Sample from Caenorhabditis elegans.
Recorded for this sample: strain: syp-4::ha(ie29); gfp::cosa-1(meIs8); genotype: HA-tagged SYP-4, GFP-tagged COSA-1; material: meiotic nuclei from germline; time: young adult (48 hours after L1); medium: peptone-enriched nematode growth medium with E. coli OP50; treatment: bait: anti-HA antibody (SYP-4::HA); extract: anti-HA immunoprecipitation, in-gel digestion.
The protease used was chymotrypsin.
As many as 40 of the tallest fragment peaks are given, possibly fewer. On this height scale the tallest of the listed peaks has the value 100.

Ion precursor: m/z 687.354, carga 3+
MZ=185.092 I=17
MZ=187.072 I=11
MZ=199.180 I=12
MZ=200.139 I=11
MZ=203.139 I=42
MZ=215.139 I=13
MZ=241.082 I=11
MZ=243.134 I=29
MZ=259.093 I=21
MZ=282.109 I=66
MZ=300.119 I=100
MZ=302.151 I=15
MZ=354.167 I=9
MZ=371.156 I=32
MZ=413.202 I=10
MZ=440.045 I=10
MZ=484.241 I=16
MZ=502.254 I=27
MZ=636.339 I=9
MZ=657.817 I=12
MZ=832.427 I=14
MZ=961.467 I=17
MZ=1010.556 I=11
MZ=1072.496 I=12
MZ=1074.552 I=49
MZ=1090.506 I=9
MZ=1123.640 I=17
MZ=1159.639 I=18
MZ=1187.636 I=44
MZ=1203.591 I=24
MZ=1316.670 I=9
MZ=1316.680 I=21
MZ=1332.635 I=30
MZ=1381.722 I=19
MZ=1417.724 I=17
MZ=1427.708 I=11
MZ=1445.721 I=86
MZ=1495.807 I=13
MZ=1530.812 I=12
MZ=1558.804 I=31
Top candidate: AKEEM[Oxidation]KVELIEELPSDAL (prob. 0.99)
Modified residues: oxidation on M5
Chemical formula: C89H150N20O33S
Share of listed intensity explained: 71%
Bonds covered: 9 of 17
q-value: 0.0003
Precursor neutral mass: 2059.040 Da
Residues whose order the peaks leave open: A1-K2, E3-V7, P14-D16, A17-L18
Peak annotations:
b2	200.139
y2	203.139
PSD-H2O internal	282.109
PSD internal	300.119
PSDA internal	371.156
LPSD internal	413.202
y5-H2O	484.241
y5	502.254
b7	832.427
b8	961.467
b9-CH4SO	1010.556
b9	1074.552
b10-CH4SO	1123.640
a10	1159.639
b10	1187.636
b11	1316.680
b12-CH4SO	1381.722
a12	1417.724
b12-H2O	1427.708
b12	1445.721
a13	1530.812
b13	1558.804